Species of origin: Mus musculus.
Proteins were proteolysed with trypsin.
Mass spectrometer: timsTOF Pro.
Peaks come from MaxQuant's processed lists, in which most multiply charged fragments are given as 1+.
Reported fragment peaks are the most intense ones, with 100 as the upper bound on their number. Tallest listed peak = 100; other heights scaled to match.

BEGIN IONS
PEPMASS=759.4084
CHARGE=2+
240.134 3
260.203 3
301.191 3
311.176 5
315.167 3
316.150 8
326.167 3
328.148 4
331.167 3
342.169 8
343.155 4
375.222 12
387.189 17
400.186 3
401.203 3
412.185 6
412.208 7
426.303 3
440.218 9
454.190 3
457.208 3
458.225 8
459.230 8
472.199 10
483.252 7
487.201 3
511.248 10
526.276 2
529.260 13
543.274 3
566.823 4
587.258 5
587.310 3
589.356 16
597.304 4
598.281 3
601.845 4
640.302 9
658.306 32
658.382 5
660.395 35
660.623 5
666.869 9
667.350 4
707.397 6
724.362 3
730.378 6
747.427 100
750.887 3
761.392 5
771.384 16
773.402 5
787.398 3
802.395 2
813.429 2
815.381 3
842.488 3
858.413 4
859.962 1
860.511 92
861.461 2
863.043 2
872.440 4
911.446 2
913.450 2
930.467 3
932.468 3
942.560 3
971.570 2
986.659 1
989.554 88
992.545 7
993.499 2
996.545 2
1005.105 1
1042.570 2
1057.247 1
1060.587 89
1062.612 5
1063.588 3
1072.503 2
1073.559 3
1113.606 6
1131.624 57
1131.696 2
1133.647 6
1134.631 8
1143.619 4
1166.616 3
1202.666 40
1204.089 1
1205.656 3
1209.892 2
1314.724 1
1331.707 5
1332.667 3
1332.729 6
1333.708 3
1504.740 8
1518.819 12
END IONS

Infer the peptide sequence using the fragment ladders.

Precursor: m/z 759.4084; charge: 2+; neutral mass: 1516.802 Da.

The y series goes from the C-terminus, and its starting value is water plus a proton (19.018):
y 375.222: +356.204 = a stretch of undetermined residues
y 589.356: +214.134 = a gap, perhaps L/I + T
y 660.395: +71.039 = A
y 747.427: +87.032 = S
y 860.511: +113.084 = L/I
y 989.554: +129.043 = E
y 1060.587: +71.033 = A
y 1131.624: +71.037 = A
y 1202.666: +71.042 = A
y 1331.707: +129.041 = E
Whole peptide (MH+) minus the last y ion: 186.10 = a gap, perhaps S + V

b series, reading in from the N-terminus, initial value a proton (1.007):
b 316.150: +315.143 = a stretch of undetermined residues
b 387.189: +71.039 = A
b 458.225: +71.036 = A
b 529.260: +71.035 = A
b 658.306: +129.046 = E
b 771.384: +113.078 = L/I
b 858.413: +87.029 = S

Partial sequence: {186.10}EAAAELSA{214.134}{356.204}. Mass does not tell L from I, so L stands for either.

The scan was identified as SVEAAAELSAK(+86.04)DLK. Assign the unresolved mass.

The gap of 186.10 is SV, calculated 186.100.
The gap of 214.134 is K(+86.04), calculated 214.132.
The gap of 356.204 is DLK, calculated 356.206.
The whole peptide comes to 1516.798 Da, against 1516.802 measured.

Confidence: 90%
Peaks accounted for:
* 375.222 = y3
* 589.356 = y4
* 660.395 = y5
* 747.427 = y6
* 860.511 = y7
* 989.554 = y8
* 1060.587 = y9
* 1131.624 = y10
* 1202.666 = y11
* 601.845 = y11++
* 1331.707 = y12
* 316.150 = b3
* 387.189 = b4
* 458.225 = b5
* 529.260 = b6
* 658.306 = b7
* 771.384 = b8
* 858.413 = b9
* 842.488 = y7-H2O
* 1042.570 = y9-H2O
* 1113.606 = y10-H2O
* 440.218 = b5-H2O
* 511.248 = b6-H2O
* 640.302 = b7-H2O
* 911.446 = b10-H2O
* 750.887 = prec-NH3++
* 401.203 = int AK(+86.04)D